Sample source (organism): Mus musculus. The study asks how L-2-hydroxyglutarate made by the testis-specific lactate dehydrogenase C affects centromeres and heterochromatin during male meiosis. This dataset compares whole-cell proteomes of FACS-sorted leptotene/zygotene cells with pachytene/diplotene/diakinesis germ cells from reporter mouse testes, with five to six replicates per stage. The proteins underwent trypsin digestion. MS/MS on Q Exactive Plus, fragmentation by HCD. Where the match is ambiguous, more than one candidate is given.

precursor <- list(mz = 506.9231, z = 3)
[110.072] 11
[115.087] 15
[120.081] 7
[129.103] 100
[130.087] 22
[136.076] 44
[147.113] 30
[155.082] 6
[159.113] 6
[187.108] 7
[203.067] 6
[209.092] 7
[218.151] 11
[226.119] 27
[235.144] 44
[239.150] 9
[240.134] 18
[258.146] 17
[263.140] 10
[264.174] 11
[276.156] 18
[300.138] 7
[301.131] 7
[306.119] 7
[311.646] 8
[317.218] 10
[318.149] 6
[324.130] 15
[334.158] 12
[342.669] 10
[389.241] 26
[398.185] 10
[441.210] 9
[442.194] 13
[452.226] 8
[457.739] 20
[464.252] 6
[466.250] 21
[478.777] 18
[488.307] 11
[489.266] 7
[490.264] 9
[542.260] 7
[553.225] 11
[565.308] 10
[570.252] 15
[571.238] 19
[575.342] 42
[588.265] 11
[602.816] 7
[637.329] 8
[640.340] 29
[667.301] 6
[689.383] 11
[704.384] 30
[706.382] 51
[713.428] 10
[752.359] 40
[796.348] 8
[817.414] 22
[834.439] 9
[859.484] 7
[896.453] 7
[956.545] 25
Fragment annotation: 147.113 y1 | 276.156 y2 | 389.241 y3 | 488.307 y4 | 575.342 y5 | 706.382 y6 | 834.439 y7 | 466.250 y8 2+ | 588.265 b5 | 129.103 y1-H2O | 130.087 y1-NH3 | 258.146 y2-H2O | 817.414 y7-NH3 | 457.739 y8-NH3 2+ | 239.150 b2-H2O | 240.134 b2-NH3 | 441.210 b4-H2O | 442.194 b4-NH3 | 570.252 b5-H2O | 571.238 b5-NH3 | 667.301 b6-H2O | 334.158 b6-H2O 2+ | 796.348 b7-NH3 | 398.185 b7-H2O 2+ | 300.138 int MSV-H2O | 318.149 int MSV
Likeliest peptide: QKSDEPQMSVLEK (confidence 99%)
Formula: C63H107N17O24S | Monoisotopic mass: 1517.7396 Da | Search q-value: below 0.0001 | Protein match: Germ cell nuclear acidic protein (Gcna, A0A1D9BZF0) | Protein's organism: Mus musculus | Order taken from the database: Q1-E5